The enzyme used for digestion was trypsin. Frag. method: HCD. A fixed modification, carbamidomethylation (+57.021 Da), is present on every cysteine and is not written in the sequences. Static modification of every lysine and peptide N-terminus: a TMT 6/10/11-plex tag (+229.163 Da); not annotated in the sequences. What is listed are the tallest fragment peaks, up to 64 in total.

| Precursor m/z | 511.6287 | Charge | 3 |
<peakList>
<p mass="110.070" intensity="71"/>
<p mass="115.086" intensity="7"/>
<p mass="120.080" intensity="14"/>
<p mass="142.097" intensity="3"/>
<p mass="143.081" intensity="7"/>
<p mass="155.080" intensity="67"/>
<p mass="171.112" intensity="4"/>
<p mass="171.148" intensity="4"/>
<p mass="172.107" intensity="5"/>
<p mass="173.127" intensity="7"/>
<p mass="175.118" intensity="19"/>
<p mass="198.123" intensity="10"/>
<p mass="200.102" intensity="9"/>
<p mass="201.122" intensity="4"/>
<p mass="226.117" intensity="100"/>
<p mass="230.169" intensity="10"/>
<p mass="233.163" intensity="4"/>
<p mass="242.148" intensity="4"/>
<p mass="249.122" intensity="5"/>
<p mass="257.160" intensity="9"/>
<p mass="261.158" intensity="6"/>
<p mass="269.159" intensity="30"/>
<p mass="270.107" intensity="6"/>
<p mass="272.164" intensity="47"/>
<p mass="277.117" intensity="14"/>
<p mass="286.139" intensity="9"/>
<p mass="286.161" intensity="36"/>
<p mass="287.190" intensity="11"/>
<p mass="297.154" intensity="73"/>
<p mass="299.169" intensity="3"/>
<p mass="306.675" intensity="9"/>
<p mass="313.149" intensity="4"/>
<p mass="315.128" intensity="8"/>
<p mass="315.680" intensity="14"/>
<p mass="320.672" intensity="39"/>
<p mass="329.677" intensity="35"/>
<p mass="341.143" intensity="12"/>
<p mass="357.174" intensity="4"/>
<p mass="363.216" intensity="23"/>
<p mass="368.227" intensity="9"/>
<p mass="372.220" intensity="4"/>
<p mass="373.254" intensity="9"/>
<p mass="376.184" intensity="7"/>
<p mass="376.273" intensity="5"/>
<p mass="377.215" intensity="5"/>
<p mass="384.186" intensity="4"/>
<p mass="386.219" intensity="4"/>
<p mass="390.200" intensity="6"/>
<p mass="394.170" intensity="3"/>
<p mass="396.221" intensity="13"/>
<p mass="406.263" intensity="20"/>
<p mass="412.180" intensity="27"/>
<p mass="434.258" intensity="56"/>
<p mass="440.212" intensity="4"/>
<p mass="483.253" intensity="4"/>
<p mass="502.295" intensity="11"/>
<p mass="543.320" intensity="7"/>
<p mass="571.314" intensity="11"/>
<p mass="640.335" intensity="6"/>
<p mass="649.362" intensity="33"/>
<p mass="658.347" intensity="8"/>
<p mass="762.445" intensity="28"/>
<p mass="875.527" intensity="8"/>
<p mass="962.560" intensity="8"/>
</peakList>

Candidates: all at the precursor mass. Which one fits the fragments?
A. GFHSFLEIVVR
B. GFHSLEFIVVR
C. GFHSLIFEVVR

Answer: C

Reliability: firm
What each peak is:
- immonium H, 110.070
- b2, 434.258
- b4-18^2, 320.672
- b3^2, 286.161
- b4^2, 329.677
- y5, 649.362
- y6, 762.445
- a2, 406.263
- y1, 175.118
- immonium F, 120.080
- internal FE, 277.117
- b3, 571.314
- b1, 287.190
- y4, 502.295
- tag ion, 230.169
- y3, 373.254
- y2-17, 257.160
- y7, 875.527
- b4, 658.347
- y8, 962.560
- internal FEV, 376.184
- internal SL-28, 173.127
- a3, 543.320
- internal IF, 261.158
- b4-18, 640.335
- internal IFE, 390.200
- internal FE-28, 249.122
- b5-18^2, 377.215
- internal SL, 201.122
- internal IF-28, 233.163
- b5^2, 386.219